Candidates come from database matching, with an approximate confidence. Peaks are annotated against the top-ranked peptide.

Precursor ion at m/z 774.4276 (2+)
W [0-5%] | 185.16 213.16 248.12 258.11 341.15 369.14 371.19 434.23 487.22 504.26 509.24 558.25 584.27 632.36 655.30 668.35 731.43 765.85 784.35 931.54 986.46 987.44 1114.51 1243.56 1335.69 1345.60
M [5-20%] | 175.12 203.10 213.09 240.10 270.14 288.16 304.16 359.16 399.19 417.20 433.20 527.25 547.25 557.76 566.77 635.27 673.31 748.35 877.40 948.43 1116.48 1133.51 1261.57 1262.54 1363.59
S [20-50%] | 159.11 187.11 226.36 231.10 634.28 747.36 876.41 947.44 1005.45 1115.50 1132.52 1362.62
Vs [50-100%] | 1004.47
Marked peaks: y1 175.12, y4 504.26, y5 632.36, y6 731.43, y8 931.54, y12 1335.69, y12++ 668.35, b2 213.16, a2 185.16
Likeliest peptide: IVTSSETVVKPMTR, 55%

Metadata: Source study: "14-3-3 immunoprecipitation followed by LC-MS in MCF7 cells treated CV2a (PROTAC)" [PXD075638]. The sample originates from Homo sapiens. The sample: strain: MCF7; material: cells; extract: pan-14-3-3 immunoprecipitation. Cleavage enzyme: trypsin. The peptide ions were fragmented by HCD; the mass spectrometer was Orbitrap Exploris 480.